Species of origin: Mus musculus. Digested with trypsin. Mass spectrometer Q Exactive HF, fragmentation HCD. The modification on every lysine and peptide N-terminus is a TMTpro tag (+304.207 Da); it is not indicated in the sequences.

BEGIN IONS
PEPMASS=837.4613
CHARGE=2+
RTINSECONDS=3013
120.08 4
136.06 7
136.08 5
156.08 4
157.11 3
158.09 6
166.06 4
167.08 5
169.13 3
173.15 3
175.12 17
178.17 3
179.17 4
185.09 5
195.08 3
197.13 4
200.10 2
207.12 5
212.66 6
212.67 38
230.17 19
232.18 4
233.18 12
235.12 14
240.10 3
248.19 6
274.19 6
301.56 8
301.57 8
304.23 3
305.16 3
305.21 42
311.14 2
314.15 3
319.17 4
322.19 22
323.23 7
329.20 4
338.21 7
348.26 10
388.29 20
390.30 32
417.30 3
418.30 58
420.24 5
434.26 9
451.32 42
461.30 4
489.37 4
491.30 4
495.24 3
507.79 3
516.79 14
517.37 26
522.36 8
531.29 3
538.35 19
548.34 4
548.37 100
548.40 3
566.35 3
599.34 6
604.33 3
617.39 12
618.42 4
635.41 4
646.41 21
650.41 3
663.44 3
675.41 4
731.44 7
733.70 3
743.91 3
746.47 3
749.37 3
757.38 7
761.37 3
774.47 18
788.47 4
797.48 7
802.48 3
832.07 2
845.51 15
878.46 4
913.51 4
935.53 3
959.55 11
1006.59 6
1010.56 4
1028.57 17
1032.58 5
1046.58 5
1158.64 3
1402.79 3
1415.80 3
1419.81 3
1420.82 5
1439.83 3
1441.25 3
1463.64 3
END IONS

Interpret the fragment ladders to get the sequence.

The precursor m/z of 837.4613 at charge 2+ translates to a neutral mass of 1672.908 Da.

b series, N-terminal end first, starting from the mass of a proton (1.007):
b1 418.30: +417.29 = L/I with the terminal +304.21
b2 517.37: +99.07 = V
b3 646.41: +129.04 = E
b4 774.47: +128.06 = Q
b5 845.51: +71.04 = A
b6 959.55: +114.04 = N
Last b -> MH+ - H2O (whole peptide): 696.35 = unidentified residues

Combined: LVEQAN[696.35 Da]. These steps give only the mass of each gap. Each L may be isoleucine.

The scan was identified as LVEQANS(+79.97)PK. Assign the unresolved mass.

Gap 696.35 -> S(+79.97)PK(+304.21) (696.353)
Peptide mass: 1672.905 Da (calculated).

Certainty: very high, 99%
Matched peaks:
548.37  y2+
418.30  b1+
451.32  y1+
305.21  intact tag
390.30  a1+
517.37  b2+
646.41  b3+
774.47  b4+
1028.57  b7-H3PO4+
845.51  b5+
617.39  y3-H3PO4+
959.55  b6+
731.44  y4-H3PO4+
788.47  precursor-H3PO4++
489.37  a2+
618.42  a3+
746.47  a4+
1158.64  y8-H3PO4+
802.48  y5-H3PO4+
314.15  QAN internal
200.10  QA internal